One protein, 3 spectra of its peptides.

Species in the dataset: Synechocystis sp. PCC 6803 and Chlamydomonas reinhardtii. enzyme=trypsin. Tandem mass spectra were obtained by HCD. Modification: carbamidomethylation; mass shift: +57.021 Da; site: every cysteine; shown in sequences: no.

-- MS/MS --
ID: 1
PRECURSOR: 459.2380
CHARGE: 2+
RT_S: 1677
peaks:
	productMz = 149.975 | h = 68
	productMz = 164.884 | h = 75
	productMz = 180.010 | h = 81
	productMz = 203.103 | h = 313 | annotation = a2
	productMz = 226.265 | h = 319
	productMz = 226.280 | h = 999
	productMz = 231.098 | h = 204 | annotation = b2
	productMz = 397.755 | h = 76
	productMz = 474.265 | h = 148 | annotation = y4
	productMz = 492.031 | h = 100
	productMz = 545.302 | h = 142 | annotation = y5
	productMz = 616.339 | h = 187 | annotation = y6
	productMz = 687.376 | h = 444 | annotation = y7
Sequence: TEAAAGLER, probability 99%

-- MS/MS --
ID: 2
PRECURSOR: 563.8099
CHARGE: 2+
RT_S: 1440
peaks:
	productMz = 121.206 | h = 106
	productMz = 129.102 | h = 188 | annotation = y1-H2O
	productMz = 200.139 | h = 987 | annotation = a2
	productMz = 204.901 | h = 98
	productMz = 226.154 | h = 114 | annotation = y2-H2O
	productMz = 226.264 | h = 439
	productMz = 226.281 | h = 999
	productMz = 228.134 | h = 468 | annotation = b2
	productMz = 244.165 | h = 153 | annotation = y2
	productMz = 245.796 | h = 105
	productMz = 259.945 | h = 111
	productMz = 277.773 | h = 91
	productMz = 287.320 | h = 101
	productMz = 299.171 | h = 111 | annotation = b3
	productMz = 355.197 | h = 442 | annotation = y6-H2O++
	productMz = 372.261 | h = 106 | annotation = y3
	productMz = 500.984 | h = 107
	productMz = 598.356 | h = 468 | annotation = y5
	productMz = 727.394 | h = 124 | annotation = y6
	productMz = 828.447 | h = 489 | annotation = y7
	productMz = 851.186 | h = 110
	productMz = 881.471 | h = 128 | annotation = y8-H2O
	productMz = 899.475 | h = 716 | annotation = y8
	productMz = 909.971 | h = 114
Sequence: NLATEPEKPK, probability 99%

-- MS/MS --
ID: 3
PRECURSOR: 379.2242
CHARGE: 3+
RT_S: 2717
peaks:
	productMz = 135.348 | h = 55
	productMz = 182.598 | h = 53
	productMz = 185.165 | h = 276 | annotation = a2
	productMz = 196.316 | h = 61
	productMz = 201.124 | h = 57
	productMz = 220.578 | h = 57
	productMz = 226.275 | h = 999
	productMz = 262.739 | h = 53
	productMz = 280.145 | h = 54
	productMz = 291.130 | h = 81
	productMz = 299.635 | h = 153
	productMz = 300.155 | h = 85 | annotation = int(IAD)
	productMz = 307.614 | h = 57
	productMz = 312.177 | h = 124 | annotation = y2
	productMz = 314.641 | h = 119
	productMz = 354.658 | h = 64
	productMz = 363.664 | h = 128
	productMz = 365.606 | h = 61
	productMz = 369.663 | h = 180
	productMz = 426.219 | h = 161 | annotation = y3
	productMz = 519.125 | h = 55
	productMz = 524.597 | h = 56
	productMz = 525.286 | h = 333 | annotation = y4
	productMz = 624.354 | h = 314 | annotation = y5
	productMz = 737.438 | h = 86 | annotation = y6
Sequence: VIADIVVNHR, probability 99%

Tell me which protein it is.
Alpha-amylase (CHLRE_08g362450v5, A0A2K3DGK5, Chlamydomonas reinhardtii).

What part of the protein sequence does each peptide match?
TEAAAGLER (247-255), NLATEPEKPK (269-278), VIADIVVNHR (387-396).

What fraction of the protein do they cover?
That is 29 of 706 residues, so 4%.